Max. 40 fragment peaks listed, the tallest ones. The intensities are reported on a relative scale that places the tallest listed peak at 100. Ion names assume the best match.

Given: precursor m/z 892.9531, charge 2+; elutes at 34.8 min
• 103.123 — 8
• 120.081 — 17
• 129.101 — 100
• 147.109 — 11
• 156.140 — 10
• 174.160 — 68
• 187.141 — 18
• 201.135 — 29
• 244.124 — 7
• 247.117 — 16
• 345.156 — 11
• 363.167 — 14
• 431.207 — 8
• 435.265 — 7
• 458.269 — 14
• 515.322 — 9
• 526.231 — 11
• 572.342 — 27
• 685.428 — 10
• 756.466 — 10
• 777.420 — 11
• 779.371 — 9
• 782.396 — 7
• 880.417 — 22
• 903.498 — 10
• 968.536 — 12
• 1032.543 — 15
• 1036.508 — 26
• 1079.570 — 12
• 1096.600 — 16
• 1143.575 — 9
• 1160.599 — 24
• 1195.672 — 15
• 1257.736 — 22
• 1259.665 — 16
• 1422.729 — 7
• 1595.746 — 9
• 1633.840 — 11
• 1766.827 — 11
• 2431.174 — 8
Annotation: 120.081 -> imm. F, 129.101 -> y1-H2O, 345.156 -> b3-H2O, 363.167 -> b3, 515.322 -> y5, 526.231 -> b4, 572.342 -> y6, 685.428 -> y7, 756.466 -> y8, 903.498 -> y9, 1032.543 -> y10, 1096.600 -> y11-CH4SO, 1143.575 -> y11-NH3, 1160.599 -> y11, 1195.672 -> y12-CH4SO, 1259.665 -> y12, 1422.729 -> y13
Proposed peptide: FSQYVQEM(ox)ALGGPLTK
ID confidence: probable, 90%
Alternatives: none in contention
Molecular formula: C80H125N19O25S | Calculated monoisotopic mass: 1783.8815 Da | Error: +5.7 ppm | Intensity explained: 47% | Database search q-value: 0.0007 | Measured neutral mass: 1783.892 Da | Residues whose order the peaks leave open: F1-Q3, G12-K16

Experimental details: The protease used was trypsin.